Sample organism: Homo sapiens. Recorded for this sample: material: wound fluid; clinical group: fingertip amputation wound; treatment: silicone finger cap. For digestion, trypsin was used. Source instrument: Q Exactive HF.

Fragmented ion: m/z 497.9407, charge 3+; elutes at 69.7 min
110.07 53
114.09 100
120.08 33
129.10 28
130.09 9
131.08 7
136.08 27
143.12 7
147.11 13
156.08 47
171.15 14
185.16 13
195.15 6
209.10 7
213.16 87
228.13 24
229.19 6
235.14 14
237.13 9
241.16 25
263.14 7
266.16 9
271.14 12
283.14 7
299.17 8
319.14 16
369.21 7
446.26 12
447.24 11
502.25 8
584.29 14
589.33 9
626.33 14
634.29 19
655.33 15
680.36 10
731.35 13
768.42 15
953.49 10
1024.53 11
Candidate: (+42.01)-VVAGVANALAHKYH
Match probability: 85%
Not ruled out: none in contention
PTMs: acetylation on the N-terminus
Calculated mass: 1490.7994 Da
Precursor error: +0.6 ppm
Intensity explained: 66%
Cleavages seen: 10 of 13
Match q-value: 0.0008
Neutral mass: 1490.800 Da
Assignments: 156.08: y1 +H, 319.14: y2 +Y, 447.24: y3 +K, 584.29: y4 +H, 655.33: y5 +A, 768.42: y6 +L, 953.49: y8 +NA, 1024.53: y9 +A, 626.33: y12++ +AGV, 241.16: b2 +(+42.01)-VV, 369.21: b4 +AG, 114.09: a1, 213.16: a2, 209.10: int(AH), 228.13: int(VAG), 266.16: int(HK), 299.17: int(NAL), 110.07: Imm-H, 136.08: Imm-Y